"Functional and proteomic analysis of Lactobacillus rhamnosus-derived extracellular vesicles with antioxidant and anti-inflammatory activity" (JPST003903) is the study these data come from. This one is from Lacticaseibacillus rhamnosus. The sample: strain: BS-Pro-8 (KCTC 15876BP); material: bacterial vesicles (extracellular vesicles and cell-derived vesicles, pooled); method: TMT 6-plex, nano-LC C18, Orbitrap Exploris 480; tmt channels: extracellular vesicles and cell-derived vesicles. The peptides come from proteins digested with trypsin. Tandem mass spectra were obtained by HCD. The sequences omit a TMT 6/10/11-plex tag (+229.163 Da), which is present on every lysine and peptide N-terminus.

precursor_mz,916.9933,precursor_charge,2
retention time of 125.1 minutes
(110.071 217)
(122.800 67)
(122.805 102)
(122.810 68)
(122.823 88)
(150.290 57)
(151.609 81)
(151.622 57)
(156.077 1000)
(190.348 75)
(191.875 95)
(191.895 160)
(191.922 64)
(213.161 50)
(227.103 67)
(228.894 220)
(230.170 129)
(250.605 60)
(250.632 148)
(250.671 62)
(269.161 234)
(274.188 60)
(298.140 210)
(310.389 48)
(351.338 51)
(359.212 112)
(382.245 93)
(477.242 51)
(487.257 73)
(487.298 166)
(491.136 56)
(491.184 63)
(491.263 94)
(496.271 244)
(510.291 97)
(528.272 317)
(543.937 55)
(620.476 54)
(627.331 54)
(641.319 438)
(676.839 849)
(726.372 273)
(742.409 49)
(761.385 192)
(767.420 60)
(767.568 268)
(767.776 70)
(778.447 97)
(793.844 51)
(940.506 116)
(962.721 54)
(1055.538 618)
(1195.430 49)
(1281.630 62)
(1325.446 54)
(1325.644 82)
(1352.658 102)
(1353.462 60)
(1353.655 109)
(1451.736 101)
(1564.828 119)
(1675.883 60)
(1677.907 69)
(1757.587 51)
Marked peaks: 156.08 y1 +H, 269.16 y2 +I, 382.25 y3 +L, 778.45 y7, 359.21 b1 +E, 496.27 b2 +H, 940.51 b6, 1055.54 b7 +D, 528.27 b7++, 1281.63 b9 +PE, 641.32 b9++, 1352.66 b10 +A, 676.84 b10++, 1451.74 b11 +V, 726.37 b11++, 1564.83 b12 +L, 1677.91 b13 +I, 213.16 internal VL, 227.10 internal PE, 298.14 internal PEA, 510.29 internal PEAVL, 110.07 imm. H, 230.17 intact tag, 1353.66 b10 13C
Possible sequences:
  EHPFSIDPEAVLIH, probability 99%
Elemental formula: C82[13C]4H130N19[15N]O24 | Error: +2.7 ppm | Share of listed intensity explained: 63% | Backbone bonds with an ion: 9 of 13 | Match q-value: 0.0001 | Protein match: Peptide deformylase (def, A0A0E3CMX9) | Position in protein: 171-184 | Neutral mass: 1831.972 Da | Stretches of unproven order: P3-I6, P8-E9